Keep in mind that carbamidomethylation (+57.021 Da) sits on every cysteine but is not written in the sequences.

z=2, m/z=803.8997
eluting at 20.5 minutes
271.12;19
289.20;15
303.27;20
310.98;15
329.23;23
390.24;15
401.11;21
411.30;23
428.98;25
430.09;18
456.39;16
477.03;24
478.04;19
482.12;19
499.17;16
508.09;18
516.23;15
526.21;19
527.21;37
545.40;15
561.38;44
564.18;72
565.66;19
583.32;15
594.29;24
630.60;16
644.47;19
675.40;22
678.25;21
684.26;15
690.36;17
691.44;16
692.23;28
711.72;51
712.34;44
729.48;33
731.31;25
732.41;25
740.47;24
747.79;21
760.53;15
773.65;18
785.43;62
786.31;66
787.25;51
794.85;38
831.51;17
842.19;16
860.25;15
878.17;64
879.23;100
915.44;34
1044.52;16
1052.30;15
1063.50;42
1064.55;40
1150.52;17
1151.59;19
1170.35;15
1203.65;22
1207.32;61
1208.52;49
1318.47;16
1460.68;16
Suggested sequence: LASQGSGKWQSSGGEK (firm)
Molecular formula: C67H107N21O25
Intensity explained: 35%
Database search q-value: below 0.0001
Source protein: Biosynthetic arginine decarboxylase (speA, Q8XCX9)
Location: 225-240
Organism: Escherichia coli
Order not fixed by the main ion series: L1-A2, S3-Q4, G7-K8, G13-E15
Ions assigned: 390.24 [y4], 477.03 [y5], 564.18 [y6], 692.23 [y7], 878.17 [y8], 1063.50 [y10], 1150.52 [y11], 1207.32 [y12], 711.72 [y14^2+], 729.48 [b8], 915.44 [b9], 1460.68 [b15], 860.25 [y8-H2O], 1318.47 [y13-NH3], 526.21 [b6-H2O], 527.21 [b6-NH3], 583.32 [b7-H2O], 516.23 [a6], 794.85 [precursor-H2O^2+]

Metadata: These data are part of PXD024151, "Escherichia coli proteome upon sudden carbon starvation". Organism(s): Escherichia coli. Sample details: material: cells. The peptides result from digestion with trypsin. For these measurements the instrument was LTQ Orbitrap Elite and fragmentation was done by CID. Fragments were measured at unit resolution, so match them within 0.5 m/z.